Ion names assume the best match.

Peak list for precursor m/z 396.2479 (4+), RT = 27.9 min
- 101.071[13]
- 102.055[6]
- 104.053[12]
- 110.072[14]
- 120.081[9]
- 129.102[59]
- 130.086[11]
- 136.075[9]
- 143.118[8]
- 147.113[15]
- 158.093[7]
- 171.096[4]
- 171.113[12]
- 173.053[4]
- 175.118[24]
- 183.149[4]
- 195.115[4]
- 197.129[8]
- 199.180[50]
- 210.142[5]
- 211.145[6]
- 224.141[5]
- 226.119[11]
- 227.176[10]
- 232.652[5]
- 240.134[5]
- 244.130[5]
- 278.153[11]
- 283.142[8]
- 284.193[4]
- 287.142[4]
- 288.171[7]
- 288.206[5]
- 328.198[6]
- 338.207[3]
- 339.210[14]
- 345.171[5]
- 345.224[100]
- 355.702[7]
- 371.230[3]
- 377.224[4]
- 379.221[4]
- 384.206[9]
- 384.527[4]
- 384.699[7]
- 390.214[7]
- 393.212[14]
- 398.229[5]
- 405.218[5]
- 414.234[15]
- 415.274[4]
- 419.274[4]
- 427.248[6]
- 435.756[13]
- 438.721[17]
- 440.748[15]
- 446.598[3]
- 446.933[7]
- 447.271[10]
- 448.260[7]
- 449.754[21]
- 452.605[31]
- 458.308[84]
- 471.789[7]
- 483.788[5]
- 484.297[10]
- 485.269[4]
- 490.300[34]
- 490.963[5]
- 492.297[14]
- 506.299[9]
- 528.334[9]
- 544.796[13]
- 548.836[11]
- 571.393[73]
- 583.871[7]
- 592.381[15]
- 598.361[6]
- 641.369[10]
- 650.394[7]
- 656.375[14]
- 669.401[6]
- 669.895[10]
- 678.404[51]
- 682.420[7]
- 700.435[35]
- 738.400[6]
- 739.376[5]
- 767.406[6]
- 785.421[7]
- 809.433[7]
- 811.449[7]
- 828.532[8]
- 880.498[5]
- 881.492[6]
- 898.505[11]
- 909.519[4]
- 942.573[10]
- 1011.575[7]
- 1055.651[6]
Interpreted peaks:
175.118: y1 +R
288.206: y2 +L
345.224: y3 +G
458.308: y4 +I
571.393: y5 +L
700.435: y6 +E
828.532: y7 +K
942.573: y8 +N
471.789: y8^2
1055.651: y9 +L
528.334: y9^2
592.381: y10^2 +K
678.404: y12^2 +GD
452.605: y12^3
490.300: y13^3 +L
227.176: b2 +IL
284.193: b3 +G
1011.575: b9
506.299: b9^2
158.093: y1-NH3
328.198: y3-NH3
682.420: y6-H2O
583.871: y10-NH3^2
669.401: y12-H2O^2
669.895: y12-NH3^2
199.180: a2
143.118: internal-LG-CO
171.113: internal-LG
244.130: internal-DK
371.230: internal-KEL
414.234: internal-LGDK
485.269: internal-LNKE
102.055: Imm-E
Rank 1: ILGDKLNKELIGLR
Est. probability: 99%
PTMs: none
Elemental formula: C71H128N20O20
Theoretical neutral mass: 1580.9614 Da
Neutral mass: 1580.962 Da
Order not fixed by the main ion series: none

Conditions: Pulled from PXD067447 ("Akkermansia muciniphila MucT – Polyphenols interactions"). The sample is from Akkermansia muciniphila ATCC BAA-835. Recorded for this sample: strain: MucT (ATCC BAA-835); material: cells; medium: basal medium; treatment: vehicle control; time: 21 h. Digestion of the proteins employed trypsin. Fragmentation by HCD; spectra measured on Orbitrap Exploris 480.